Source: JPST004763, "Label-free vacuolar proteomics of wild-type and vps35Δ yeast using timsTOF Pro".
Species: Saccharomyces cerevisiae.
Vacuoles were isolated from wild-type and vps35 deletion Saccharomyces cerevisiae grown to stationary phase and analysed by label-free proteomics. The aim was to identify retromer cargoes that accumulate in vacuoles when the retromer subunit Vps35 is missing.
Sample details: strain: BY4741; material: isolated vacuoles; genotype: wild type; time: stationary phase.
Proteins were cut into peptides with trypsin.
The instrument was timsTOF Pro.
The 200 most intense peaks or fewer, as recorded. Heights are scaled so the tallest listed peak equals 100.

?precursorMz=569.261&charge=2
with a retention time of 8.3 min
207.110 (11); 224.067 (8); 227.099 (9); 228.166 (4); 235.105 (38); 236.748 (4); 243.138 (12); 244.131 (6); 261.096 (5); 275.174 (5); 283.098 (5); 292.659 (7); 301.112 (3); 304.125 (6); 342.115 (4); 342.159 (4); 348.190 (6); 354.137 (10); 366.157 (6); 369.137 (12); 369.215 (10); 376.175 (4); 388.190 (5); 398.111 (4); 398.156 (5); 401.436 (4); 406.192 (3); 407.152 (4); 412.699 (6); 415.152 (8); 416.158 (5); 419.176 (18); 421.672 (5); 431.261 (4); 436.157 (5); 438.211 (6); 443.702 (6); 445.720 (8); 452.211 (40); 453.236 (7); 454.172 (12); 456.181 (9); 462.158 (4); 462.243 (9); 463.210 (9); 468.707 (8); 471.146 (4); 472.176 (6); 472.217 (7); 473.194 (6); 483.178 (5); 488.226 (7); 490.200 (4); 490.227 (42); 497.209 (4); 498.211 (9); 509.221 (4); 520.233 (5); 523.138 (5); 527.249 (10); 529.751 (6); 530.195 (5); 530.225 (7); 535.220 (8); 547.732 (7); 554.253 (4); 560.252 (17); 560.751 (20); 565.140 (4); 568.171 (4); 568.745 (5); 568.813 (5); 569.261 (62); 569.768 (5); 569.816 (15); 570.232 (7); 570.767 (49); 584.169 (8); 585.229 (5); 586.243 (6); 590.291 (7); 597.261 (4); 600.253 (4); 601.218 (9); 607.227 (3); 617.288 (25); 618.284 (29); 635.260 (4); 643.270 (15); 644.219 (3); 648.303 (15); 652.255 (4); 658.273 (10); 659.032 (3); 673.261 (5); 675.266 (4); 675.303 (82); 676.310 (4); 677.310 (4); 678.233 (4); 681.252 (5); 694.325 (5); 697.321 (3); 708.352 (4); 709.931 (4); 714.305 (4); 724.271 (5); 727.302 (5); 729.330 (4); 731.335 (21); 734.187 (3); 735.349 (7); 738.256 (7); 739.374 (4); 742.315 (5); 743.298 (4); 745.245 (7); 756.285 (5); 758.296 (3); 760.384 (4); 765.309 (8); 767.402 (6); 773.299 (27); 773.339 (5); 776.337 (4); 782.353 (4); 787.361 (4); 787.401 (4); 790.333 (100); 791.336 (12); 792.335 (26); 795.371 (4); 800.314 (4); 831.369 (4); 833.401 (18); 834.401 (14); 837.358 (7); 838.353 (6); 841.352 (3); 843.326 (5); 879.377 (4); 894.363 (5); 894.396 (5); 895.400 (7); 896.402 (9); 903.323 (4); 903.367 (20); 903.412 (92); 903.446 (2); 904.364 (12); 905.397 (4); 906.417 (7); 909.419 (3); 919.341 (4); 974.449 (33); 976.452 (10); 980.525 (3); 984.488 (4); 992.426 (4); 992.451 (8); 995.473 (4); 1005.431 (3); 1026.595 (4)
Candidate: YALDGQNDNK
Certainty: confident, 99%
PTMs: none; Theoretical neutral mass: 1136.5098 Da; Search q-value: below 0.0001; Protein's organism: Saccharomyces cerevisiae; Residues whose order the peaks leave open: D8-K10
Ion assignments: 376.175: y3; 490.227: y4; 618.284: y5; 675.303: y6; 790.333: y7; 903.412: y8; 452.211: y8++; 974.449: y9; 235.105: b2; 348.190: b3; 463.210: b4; 520.233: b5; 648.303: b6; 244.131: y2-NH3; 472.217: y4-H2O; 473.194: y4-NH3; 658.273: y6-NH3; 773.299: y7-NH3; 443.702: y8-NH3++; 207.110: a2; 560.252: p-H2O++; 560.751: p-NH3++; 569.261: p++; 301.112: DGQ internal; 415.152: DGQN internal; 472.176: QNDN internal; 569.768: p++ iso1; 676.310: y6 iso1; 791.336: y7 iso1